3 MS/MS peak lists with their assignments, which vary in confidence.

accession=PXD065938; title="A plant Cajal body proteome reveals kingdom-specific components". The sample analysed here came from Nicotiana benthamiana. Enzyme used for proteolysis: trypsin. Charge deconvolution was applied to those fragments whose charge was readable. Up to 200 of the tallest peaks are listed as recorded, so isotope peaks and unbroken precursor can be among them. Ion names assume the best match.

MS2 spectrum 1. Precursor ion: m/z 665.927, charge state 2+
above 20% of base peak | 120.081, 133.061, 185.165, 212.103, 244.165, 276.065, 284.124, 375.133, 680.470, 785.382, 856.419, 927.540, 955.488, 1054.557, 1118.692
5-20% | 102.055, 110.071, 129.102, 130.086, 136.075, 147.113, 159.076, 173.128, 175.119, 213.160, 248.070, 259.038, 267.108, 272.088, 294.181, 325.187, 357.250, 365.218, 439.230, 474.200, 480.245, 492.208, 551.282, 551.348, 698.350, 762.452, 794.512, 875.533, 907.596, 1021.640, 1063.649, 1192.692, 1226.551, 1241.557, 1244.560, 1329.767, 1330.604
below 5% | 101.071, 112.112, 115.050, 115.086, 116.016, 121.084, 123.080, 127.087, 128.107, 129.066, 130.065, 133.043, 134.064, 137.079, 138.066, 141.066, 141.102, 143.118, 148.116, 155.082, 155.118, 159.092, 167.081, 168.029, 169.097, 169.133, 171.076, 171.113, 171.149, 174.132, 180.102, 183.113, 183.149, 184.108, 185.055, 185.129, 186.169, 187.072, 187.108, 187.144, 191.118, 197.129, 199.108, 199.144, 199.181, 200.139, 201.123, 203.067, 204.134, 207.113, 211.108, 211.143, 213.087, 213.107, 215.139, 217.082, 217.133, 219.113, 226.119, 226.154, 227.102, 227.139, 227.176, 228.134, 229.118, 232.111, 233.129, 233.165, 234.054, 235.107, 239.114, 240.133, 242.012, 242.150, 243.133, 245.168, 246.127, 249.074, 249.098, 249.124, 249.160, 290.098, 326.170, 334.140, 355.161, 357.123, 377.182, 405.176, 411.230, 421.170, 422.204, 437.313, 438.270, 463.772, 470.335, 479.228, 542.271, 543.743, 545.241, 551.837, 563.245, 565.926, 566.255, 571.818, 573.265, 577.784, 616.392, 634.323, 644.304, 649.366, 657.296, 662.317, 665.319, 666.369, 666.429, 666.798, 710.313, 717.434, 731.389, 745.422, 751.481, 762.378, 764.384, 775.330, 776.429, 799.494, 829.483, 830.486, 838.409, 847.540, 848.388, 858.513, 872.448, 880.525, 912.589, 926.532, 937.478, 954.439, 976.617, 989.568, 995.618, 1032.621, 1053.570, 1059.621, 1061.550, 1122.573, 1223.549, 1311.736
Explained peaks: 129.10 [y1-H2O], 130.09 [y1-NH3], 147.11 [y1], 148.12 [y1 13C], 185.17 [a2], 186.17 [a2 13C], 213.16 [b2], 226.15 [y2-H2O], 227.14 [y2-NH3], 244.17 [y2], 245.17 [y2 13C], 357.25 [y3], 470.34 [y4], 616.39 [y11²⁺], 680.47 [y6], 794.51 [y7], 907.60 [y8], 1021.64 [y9], 1118.69 [y10]
First choice: VLPNINPILLPK - near certain

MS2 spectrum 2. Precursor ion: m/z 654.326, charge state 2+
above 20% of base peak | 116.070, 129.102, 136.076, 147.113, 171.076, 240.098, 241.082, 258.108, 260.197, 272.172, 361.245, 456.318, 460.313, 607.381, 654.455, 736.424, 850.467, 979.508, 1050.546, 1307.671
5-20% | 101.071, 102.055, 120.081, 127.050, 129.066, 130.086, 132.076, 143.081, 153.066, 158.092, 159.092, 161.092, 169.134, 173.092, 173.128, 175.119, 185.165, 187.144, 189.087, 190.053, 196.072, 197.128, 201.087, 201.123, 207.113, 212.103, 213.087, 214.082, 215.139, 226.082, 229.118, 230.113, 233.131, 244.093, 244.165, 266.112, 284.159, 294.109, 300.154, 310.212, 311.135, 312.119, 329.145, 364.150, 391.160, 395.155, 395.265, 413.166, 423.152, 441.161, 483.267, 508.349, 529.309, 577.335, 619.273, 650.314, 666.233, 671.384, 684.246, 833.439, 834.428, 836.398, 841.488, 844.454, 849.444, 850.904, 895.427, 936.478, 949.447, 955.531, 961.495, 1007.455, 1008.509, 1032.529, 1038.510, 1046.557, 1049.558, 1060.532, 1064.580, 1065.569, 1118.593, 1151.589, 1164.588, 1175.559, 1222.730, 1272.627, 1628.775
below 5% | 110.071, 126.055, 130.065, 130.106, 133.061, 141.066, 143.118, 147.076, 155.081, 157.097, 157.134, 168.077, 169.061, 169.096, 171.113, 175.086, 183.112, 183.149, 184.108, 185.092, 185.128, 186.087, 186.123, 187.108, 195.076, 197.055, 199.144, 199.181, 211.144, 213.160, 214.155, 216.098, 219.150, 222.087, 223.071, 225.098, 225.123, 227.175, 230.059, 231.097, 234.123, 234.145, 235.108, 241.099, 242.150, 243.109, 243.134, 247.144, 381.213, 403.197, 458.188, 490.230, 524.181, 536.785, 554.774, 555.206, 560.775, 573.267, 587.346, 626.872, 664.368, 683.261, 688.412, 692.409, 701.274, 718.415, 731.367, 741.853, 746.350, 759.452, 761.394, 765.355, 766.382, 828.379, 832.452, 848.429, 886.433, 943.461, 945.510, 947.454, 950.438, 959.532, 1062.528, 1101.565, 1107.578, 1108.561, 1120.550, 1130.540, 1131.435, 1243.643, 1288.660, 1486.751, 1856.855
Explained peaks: 102.06 [imm. E], 116.07 [a1], 120.08 [imm. F], 129.10 [y1-H2O], 130.09 [y1-NH3], 130.11 [y1-H2O 13C], 147.11 [y1], 158.09 [internal NA-CO], 173.09 [internal AE-CO], 173.13 [internal VT-CO], 183.11 [internal VT-H2O], 186.09 [internal NA], 187.14 [internal TI-CO], 197.13 [internal TI-H2O], 201.09 [internal AE], 201.12 [internal VT], 215.14 [internal TI], 216.10 [internal EN-CO], 219.15 [internal FV-CO], 226.08 [internal EN-H2O], 230.11 [a2], 240.10 [b2-H2O], 241.08 [b2-NH3], 241.10 [b2-H2O 13C], 244.09 [internal EN], 247.14 [internal FV], 258.11 [b2], 260.20 [y2], 311.14 [b3-H2O], 312.12 [b3-NH3], 329.15 [b3], 361.25 [y3], 391.16 [internal NEF], 441.16 [b4-NH3], 458.19 [b4], 460.31 [y4], 490.23 [internal NEFV], 555.21 [b5-NH3], 607.38 [y5], 683.26 [b6-H2O], 684.25 [b6-NH3], 701.27 [b6], 718.42 [y6-H2O], 736.42 [y6], 832.45 [y7-H2O], 833.44 [y7-NH3], 850.47 [y7], 961.50 [y8-H2O], 979.51 [y8], 1032.53 [y9-H2O], 1050.55 [y9], 1164.59 [y10]
First choice: [+42.0106]-TNAENEFVTIK - toss-up

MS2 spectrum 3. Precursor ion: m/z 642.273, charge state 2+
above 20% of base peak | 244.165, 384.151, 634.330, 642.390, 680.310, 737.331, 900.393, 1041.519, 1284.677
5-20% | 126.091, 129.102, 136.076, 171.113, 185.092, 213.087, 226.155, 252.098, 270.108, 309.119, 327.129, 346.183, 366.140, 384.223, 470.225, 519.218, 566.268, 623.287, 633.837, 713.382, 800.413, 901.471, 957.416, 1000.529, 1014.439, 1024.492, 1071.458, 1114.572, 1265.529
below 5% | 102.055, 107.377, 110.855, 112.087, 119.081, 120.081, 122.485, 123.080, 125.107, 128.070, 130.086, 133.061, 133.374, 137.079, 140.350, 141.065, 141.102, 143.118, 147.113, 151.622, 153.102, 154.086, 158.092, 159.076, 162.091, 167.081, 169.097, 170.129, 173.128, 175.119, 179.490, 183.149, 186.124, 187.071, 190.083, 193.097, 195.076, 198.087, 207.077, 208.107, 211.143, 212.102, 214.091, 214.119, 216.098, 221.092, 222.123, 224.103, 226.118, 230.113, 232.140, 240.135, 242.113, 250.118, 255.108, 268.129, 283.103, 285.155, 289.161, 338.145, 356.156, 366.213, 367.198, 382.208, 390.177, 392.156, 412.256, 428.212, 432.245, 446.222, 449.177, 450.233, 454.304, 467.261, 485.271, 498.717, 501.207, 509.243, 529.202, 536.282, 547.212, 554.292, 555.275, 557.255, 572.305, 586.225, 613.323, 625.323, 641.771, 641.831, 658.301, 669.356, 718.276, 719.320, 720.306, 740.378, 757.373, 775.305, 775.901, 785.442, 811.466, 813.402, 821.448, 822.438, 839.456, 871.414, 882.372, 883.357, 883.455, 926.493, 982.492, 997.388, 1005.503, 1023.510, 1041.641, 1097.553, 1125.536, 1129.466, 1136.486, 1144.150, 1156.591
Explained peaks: 102.06 [imm. E], 112.09 [imm. R-NH3], 128.07 [a1], 136.08 [imm. Y], 137.08 [imm. Y 13C], 158.09 [y1-NH3], 175.12 [y1], 185.09 [a2], 193.10 [internal GY-CO], 195.08 [b2-H2O], 213.09 [b2], 214.09 [b2 13C], 221.09 [internal GY], 232.14 [y2], 242.11 [a3], 252.10 [b3-H2O], 270.11 [b3], 289.16 [y3], 309.12 [b4-H2O], 327.13 [b4], 346.18 [y4], 356.16 [a5], 366.14 [b5-H2O], 384.15 [b5], 509.24 [y5], 519.22 [a6], 529.20 [b6-H2O], 547.21 [b6], 566.27 [y6], 586.23 [b7-H2O], 623.29 [y7], 680.31 [y8], 718.28 [b9], 720.31 [y9-NH3], 737.33 [y9], 775.31 [b10], 900.39 [y10], 957.42 [y11], 1014.44 [y12], 1071.46 [y13]
First choice: [+26.0157]-EGGGGYGGGGYGGGR - likely